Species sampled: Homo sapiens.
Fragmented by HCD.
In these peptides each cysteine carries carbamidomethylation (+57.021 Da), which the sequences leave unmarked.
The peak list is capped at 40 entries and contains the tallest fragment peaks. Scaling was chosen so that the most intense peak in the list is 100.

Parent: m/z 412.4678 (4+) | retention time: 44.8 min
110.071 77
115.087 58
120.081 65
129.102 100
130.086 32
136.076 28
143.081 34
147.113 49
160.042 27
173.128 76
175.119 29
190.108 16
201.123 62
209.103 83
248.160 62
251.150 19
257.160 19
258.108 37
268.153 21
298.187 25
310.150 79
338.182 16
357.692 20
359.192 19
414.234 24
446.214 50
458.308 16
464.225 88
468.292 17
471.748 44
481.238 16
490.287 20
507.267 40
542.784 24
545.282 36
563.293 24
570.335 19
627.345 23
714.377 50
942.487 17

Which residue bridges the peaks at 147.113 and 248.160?
It works out to 101.047, which fits threonine (T) (residue mass 101.048).

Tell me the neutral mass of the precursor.
The neutral mass is 1645.842 Da, from (m/z − 1.00728) × 4.

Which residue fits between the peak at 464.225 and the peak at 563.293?
A residue mass of 99.068, that of valine (V), matches the observed gap of 99.068.

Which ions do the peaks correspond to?
y1 +K: 147.113
y2 +T: 248.160
y4 +IE: 490.287
y5 +H: 627.345
y6 +S: 714.377
y6^2+: 357.692
y7^2+ +L: 414.234
y8 +D: 942.487
y8^2+: 471.748
y9^2+ +A: 507.267
y10^2+ +A: 542.784
b2 +AH: 209.103
b3 +T: 310.150
b5 +PG: 464.225
b6 +V: 563.293
y1-H2O: 129.102
y1-NH3: 130.086
y3-H2O: 359.192
b5-H2O: 446.214
b6-H2O: 545.282
internal AA-CO: 115.087
internal AA: 143.081
internal LS-CO: 173.128
internal LS: 201.123
internal HI: 251.150
internal AAD: 258.108
internal LSH: 338.182
internal HIET: 481.238
Imm-H: 110.071

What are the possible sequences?
AHTPGVAADLSHIETK (near certain)

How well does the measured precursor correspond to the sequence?
Error in ppm: -0.2 (calculated m/z 412.4679).